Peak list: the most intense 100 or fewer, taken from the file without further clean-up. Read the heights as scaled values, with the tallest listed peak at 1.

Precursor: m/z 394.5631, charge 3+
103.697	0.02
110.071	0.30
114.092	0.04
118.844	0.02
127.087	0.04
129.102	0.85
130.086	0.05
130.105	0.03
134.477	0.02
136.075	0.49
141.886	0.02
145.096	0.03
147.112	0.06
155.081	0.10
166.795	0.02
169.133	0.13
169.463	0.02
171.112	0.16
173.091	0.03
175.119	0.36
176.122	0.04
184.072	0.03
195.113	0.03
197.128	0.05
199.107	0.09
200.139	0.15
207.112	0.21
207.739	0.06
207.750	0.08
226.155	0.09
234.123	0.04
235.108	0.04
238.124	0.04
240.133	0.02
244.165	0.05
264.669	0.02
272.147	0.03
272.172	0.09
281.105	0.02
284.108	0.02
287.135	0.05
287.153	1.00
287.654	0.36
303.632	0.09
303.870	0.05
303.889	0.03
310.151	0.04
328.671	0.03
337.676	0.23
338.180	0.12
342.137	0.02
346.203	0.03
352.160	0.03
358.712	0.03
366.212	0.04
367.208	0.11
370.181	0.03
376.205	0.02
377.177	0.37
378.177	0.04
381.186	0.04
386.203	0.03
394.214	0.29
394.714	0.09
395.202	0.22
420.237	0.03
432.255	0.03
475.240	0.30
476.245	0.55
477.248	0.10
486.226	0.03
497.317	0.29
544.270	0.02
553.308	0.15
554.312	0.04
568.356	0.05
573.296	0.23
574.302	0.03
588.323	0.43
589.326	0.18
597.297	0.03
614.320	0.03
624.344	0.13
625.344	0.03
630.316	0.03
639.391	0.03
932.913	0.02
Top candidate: KTNAQAAPKPR
Chance of being right: 90%
Formula: C50H88N18O15
Calculated mass: 1180.6677 Da
Bonds covered: 5 of 10
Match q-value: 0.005
Protein's organism: Homo sapiens
Stretches of unproven order: K1-Q5, P8-K9
Peak identities: 175.12 is y1 | 497.32 is y4 | 272.17 is y2 | 568.36 is y5 | 176.12 is y1 iso1 | 639.39 is y6 | 272.15 is b5^2 | 614.32 is b6 | 597.30 is b6-NH3

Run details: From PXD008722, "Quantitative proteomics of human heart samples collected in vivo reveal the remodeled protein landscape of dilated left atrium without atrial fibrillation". Sample from Homo sapiens. Recorded for this sample: material: right atrium biopsy; clinical group: mitral valve regurgitation; fraction: 4. Proteins were subjected to digestion with trypsin. The peptide ions were fragmented by HCD; the mass spectrometer was Q Exactive.